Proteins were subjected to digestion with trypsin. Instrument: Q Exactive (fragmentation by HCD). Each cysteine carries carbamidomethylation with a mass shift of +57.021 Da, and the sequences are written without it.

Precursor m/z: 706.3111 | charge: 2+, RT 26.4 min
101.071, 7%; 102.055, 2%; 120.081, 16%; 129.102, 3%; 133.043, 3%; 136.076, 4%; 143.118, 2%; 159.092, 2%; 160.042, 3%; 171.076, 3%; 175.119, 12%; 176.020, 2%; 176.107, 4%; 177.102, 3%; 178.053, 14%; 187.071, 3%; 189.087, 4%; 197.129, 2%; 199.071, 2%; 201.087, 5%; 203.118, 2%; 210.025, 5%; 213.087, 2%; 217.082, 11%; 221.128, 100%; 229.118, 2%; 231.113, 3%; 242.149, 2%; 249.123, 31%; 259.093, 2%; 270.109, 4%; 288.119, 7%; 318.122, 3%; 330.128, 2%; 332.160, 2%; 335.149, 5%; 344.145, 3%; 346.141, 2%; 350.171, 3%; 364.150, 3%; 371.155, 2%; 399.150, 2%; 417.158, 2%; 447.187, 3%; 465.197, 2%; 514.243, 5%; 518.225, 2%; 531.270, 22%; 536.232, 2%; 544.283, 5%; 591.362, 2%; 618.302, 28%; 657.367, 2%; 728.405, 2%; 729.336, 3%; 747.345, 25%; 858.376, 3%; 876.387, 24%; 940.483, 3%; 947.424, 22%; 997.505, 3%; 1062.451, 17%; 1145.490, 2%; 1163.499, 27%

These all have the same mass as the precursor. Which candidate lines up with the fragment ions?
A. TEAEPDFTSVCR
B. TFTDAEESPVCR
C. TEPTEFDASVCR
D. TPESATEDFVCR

The answer is B.

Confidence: 99%
Fragment assignments: a2 221.128; b2 249.123; y5 618.302; y10 1163.499; y6 747.345; y7 876.387; y4 531.270; y8 947.424; y9 1062.451; imm F 120.081; y1 175.119; TD internal 217.082; TDA internal 288.119; y4-NH3 514.243; y2 335.149; AE internal 201.087; TDA-H2O internal 270.109; TD-CO internal 189.087; b3 350.171; y6-H2O 729.336; y2-NH3 318.122; b2-H2O 231.113; DA internal 187.071; y7-H2O 858.376; b4-H2O 447.187; FTD internal 364.150; imm C(cam) 133.043; b5-H2O 518.225; y10-H2O 1145.490; b3-H2O 332.160; b4 465.197; FTD-H2O internal 346.141; TD-H2O internal 199.071; TDAE internal 417.158; imm E 102.055; EE internal 259.093; AEE internal 330.128; PV internal 197.129; b5 536.232